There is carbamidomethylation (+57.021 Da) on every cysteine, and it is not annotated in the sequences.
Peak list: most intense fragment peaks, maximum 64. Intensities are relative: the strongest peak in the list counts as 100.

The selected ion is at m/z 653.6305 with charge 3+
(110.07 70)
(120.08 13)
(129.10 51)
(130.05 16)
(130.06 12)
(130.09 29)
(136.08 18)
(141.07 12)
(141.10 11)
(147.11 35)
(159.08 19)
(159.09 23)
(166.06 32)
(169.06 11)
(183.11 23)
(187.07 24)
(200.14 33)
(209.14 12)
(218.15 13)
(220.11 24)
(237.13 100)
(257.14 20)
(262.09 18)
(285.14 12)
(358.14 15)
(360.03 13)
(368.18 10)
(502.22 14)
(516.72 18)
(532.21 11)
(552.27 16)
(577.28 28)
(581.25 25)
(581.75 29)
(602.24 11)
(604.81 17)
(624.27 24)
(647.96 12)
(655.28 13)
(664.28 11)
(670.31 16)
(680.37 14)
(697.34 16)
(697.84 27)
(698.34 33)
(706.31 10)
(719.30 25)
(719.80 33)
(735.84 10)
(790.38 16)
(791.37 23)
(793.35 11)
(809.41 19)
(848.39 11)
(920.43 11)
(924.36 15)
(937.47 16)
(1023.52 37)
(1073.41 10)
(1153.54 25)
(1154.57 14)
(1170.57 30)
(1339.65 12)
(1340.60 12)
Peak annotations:
ion	m/z
y(4)	552.27
y(5) +K	680.37
y(6) +E	809.41
y(7) +Q	937.47
y(9) +SE	1153.54
y(9)++	577.28
y(10) +W	1339.65
y(10)++	670.31
y(11)++ +M	735.84
y(7)-NH3	920.43
b(3)-NH3	358.14
b(5)-H2O	602.24
a(2)	200.14
precursor-NH3+++	647.96
immonium F	120.08
immonium W	159.09
Possible sequences:
1. QVM[Oxidation]NMWSEQEKETFR - firm
Modifications: oxidation on M3 | Chemical formula: C83H127N23O28S2 | Monoisotopic mass: 1957.8662 Da | Mass error: +1.8 ppm | Bonds covered: 7 of 14 | Order taken from the database: Q1-N4, S7-E8, E12-R15

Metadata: Protein cleavage by trypsin. Fragmentation: HCD.